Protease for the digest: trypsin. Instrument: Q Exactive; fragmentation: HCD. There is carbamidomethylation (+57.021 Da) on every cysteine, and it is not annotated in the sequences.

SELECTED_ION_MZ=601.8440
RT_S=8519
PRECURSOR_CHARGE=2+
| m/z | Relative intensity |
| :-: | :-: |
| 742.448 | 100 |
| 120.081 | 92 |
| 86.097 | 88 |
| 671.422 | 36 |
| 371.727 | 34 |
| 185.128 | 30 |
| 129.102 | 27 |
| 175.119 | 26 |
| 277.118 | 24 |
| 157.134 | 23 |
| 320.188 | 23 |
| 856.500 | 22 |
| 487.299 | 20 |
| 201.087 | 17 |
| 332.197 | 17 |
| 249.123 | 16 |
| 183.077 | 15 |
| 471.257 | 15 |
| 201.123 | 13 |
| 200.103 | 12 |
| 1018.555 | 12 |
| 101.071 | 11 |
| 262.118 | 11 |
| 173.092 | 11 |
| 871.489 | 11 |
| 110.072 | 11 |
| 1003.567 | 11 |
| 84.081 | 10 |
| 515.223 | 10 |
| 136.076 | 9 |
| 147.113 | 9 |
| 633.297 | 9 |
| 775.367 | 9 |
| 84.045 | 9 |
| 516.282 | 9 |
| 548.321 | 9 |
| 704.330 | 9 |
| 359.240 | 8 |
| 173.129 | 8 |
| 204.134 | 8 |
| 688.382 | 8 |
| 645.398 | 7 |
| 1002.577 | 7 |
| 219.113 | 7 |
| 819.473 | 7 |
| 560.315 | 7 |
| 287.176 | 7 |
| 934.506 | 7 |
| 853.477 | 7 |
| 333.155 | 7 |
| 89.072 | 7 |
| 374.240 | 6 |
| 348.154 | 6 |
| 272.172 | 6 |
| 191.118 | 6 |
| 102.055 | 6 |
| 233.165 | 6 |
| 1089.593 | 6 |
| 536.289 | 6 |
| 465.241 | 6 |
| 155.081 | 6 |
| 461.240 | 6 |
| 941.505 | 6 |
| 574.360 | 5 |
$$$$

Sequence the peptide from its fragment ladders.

The precursor at m/z 601.8440, charge 2+, has a neutral mass of 1201.673 Da.

The y ladder begins at 19.018 (water plus a proton) and is read from the C-terminus:
y1 147.113: +128.095 = K
y3 374.240: +227.127 = possibly A + R, or L/I + N, or Q + V
y5 574.360: +200.120 = possibly L/I + S, or T + V
y6 645.398: +71.038 = A
y7 742.448: +97.050 = P
y8 871.489: +129.041 = E
y9 1018.555: +147.066 = F
y10 1089.593: +71.038 = A
MH+ minus the last y ion: 113.09 = L/I

b series from the N-terminal end, starting value H+ (1.007):
b2 185.128: +184.121 = possibly A + L/I
b3 332.197: +147.069 = F
b4 461.240: +129.043 = E

Putting the steps together: LAFEPA<gap 200.120><gap 227.127>K. This is not a full sequence. Leu and Ile weigh the same, so both are written L.

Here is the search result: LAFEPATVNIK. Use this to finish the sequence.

- TV: calculated 200.116, observed 200.120
- NI: calculated 227.127, observed 227.127
The peptide's calculated mass is 1201.671 Da.

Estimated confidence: 0.99
Fragment matches:
147.113	y1
374.240	y3
574.360	y5
645.398	y6
742.448	y7
371.727	y7^2+
871.489	y8
1018.555	y9
1089.593	y10
185.128	b2
332.197	b3
461.240	b4
129.102	y1-18
853.477	y8-18
157.134	a2
155.081	internal-AT-18
173.092	internal-AT
173.129	internal-TV-28
191.118	internal-AF-28
201.123	internal-TV
219.113	internal-AF
249.123	internal-FE-28
277.118	internal-FE
348.154	internal-AFE
84.045	imm E-18
84.081	imm K-17
86.097	imm L/I
102.055	imm E
120.081	imm F